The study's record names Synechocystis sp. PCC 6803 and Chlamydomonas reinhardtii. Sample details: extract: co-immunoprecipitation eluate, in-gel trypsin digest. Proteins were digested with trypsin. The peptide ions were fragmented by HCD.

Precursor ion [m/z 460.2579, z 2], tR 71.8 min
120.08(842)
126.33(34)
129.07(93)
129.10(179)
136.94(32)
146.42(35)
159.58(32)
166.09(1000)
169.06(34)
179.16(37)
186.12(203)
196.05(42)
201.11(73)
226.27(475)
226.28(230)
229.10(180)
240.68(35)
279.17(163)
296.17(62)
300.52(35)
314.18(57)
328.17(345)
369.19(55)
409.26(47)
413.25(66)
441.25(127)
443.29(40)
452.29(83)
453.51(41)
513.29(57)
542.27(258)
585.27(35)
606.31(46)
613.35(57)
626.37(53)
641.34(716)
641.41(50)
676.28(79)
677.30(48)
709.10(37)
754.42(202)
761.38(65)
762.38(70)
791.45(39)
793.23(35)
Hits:
- GAGKPMVLF	98%
Mods: none; Error: +1.7 ppm; Intensity explained: 68%; Bond coverage: 5 of 8; Organism: Chlamydomonas reinhardtii; Specificity: one end was not made by the enzyme; Residues whose order the peaks leave open: G1-A2, G3-K4, P5-M6
Peak labels: 166.09 y(1), 279.17 y(2), 791.45 y(7), 129.07 b(2), 314.18 b(4), 542.27 b(6), 641.34 b(7), 754.42 b(8), 296.17 b(4)-H2O, 613.35 a(7), 186.12 int GK, 201.11 int PM-CO, 229.10 int PM, 328.17 int PMV, 441.25 int PMVL, 120.08 imm. F